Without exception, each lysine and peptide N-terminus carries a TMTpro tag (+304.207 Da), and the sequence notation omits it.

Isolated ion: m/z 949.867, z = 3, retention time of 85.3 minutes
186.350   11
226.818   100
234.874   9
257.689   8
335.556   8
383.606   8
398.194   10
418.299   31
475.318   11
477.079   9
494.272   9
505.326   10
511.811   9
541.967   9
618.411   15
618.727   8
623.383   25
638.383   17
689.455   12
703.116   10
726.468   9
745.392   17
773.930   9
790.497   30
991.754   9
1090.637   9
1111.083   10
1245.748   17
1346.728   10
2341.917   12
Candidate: LSLATPVDEAWDGPLSLNGKR
Est. probability: 0.90
Close rivals: n/a
Elemental formula: C115[13C]14H209N29[15N]4O38
Calculated monoisotopic mass: 2846.5787 Da
Explained intensity: 32%
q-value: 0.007
Residues the ladder does not order: P6-A10, W11-D12, G13-R21
Explained peaks: 418.299 -> b1, 790.497 -> b5, 623.383 -> y9++, 1245.748 -> y9, 618.411 -> b3, 689.455 -> b4, 505.326 -> b2, 773.930 -> y11++

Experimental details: The enzyme used for digestion was trypsin. Instrument for these spectra: Orbitrap Fusion Lumos.